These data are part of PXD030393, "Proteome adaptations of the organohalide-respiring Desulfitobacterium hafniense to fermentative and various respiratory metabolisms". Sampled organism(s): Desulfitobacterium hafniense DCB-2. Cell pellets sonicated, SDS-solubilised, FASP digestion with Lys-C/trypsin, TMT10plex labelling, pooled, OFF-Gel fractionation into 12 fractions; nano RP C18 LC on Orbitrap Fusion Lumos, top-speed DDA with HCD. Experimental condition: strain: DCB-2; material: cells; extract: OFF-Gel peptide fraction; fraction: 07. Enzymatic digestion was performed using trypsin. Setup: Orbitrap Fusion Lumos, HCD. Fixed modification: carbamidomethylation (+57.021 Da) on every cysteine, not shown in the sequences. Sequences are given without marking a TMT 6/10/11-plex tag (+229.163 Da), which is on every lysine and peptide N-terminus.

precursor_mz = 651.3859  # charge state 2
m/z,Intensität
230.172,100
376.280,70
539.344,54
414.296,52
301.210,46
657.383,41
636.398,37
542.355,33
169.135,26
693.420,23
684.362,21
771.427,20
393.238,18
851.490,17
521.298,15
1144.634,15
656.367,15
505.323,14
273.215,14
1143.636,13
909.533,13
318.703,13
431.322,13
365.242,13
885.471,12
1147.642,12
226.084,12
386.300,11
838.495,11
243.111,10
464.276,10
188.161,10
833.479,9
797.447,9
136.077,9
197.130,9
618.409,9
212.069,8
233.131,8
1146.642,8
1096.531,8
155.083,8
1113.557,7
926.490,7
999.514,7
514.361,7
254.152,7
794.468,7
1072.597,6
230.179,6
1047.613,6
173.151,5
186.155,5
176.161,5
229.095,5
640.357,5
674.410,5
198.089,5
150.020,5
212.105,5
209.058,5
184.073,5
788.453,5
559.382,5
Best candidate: YAGYIEK 0.99
Mods: only the fixed ones
Chemical formula: C56[13C]8H98N10[15N]2O16
Calculated mass: 1300.7433 Da
Explained intensity: 33%
Source protein: tRNA uridine 5-carboxymethylaminomethyl modification enzyme MnmG (mnmG, B8G0L2)
Protein's organism: Desulfitobacterium hafniense
Observed mass: 1300.757 Da
Identified fragments: 136.077 (imm. Y), 230.172 (tag ion), 365.242 (a1), 376.280 (y1), 393.238 (b1), 464.276 (b2), 505.323 (y2), 521.298 (b3), 618.409 (y3), 656.367 (a4), 684.362 (b4), 797.447 (b5), 838.495 (y5), 909.533 (y6), 926.490 (b6)